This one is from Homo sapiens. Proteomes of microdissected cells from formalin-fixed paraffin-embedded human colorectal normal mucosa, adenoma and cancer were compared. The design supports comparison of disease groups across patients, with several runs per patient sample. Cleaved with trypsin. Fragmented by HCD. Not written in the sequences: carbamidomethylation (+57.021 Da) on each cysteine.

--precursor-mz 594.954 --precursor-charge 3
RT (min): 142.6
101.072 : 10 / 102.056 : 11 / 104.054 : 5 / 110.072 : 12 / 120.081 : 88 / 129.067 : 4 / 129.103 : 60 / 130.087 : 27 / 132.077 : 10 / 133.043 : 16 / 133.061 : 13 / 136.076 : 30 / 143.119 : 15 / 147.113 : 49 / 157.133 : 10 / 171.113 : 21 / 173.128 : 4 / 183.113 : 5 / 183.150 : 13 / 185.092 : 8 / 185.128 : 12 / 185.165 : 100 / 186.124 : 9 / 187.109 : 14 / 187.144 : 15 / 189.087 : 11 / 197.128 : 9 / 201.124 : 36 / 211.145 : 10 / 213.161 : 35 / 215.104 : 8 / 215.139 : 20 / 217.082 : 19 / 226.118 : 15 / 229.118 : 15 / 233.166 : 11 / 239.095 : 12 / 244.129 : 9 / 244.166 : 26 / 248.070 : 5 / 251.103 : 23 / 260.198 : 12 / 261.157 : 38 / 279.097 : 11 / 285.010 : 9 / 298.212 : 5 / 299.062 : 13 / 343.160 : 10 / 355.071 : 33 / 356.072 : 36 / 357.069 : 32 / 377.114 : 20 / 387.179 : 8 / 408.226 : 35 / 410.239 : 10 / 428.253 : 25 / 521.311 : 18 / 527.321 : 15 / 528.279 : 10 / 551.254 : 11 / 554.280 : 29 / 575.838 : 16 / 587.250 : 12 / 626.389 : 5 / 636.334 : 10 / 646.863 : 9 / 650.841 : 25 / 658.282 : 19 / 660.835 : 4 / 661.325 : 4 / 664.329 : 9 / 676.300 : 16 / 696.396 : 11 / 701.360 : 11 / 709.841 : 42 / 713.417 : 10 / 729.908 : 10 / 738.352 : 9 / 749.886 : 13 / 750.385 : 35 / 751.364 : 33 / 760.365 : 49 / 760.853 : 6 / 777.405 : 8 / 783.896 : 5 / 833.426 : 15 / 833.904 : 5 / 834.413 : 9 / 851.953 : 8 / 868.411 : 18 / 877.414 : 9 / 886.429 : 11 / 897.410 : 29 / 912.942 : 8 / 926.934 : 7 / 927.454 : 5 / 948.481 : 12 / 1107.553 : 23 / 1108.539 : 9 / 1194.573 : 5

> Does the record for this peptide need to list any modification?
Affirmative: oxidation on M9.

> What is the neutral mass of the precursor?
The value is 1781.840 Da, the product of (m/z − 1.00728) and 3.

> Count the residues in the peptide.
15 amino acid residues.

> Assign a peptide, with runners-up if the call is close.
VLSECSPLM(ox)NDIFNK
Confidence in the match: 0.99
Other possibilities: -

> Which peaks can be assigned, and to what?
a(2) at 185.17; immonium F at 120.08; y(1)-H2O at 129.10; y(1) at 147.11; y(2) at 261.16; b(2) at 213.16; y(6) at 750.39; y(3) at 408.23; y(9)++ at 554.28; y(7) at 897.41; y(1)-NH3 at 130.09; y(9) at 1107.55; internal SEC at 377.11; b(6)-H2O at 658.28; y(4) at 521.31; immonium C(cam) at 133.04; b(6) at 676.30; internal PLM(ox)ND at 587.25; b(8) at 886.43; immonium E at 102.06; y(5) at 636.33; internal NDI at 343.16; y(2)-NH3 at 244.13; immonium M at 104.05; y(10) at 1194.57

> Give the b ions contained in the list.
b2, b6 and b8.

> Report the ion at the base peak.
The ion a(2) gives the peak at m/z 185.165; it corresponds to the first 2 residues (VL), charge 1+, minus CO.

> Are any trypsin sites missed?
Zero.

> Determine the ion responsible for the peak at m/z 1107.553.
The peak at m/z 1107.553 is assigned to y(9), which represents the last 9 residues (PLMNDIFNK), charge 1+.